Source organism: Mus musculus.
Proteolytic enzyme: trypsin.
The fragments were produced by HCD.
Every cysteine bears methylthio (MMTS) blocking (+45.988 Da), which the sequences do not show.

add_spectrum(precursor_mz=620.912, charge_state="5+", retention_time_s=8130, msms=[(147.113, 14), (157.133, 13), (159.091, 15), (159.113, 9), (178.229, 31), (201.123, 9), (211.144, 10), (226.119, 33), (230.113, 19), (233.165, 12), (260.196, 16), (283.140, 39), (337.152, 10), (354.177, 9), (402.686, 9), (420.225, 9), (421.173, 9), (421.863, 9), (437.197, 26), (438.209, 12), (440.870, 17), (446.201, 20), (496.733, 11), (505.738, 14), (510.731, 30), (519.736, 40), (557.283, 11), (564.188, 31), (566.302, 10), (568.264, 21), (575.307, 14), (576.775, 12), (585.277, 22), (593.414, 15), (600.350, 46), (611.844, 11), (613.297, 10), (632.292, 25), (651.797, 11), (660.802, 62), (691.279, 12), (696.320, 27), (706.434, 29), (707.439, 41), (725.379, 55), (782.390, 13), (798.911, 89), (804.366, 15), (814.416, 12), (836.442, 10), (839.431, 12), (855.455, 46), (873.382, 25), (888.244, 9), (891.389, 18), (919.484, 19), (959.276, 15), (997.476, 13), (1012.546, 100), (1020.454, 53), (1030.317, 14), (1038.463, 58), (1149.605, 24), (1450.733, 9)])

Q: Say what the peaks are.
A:
mz,ion
147.113,y1 +K
260.196,y2 +L
600.350,y5 +PGW
1012.546,y9
1149.605,y10 +H
575.307,y10++
725.379,y13++ +SNV
798.911,y14++ +F
855.455,y15++ +I
919.484,y17++ +GA
1450.733,y26++
691.279,b6
804.366,b7 +L
402.686,b7++
891.389,b8 +S
446.201,b8++
1038.463,b9 +F
519.736,b9++
568.264,b10++ +P
632.292,b11++ +Q
421.863,b11+++
660.802,b12++ +G
440.870,b12+++
696.320,b13++ +A
566.302,y10-H2O++
873.382,b8-H2O
437.197,b8-H2O++
1020.454,b9-H2O
510.731,b9-H2O++
651.797,b12-H2O++
201.123,internal LS
226.119,internal PQ
283.140,internal PQG
354.177,internal PQGA
438.209,internal SNVH
159.091,imm. W

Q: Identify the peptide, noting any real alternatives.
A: AEHSHELSFPQGAIFSNVHPSVEPGWLK
Confidence: 0.99

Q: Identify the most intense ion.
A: The ion observed at m/z 1012.546 is y9. It represents the last 9 residues (PSVEPGWLK), charge 1+.

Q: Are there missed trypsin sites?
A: Count: 0.

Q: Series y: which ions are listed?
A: y1, y2, y5, y9, y10, y13, y14, y15, y17 and y26.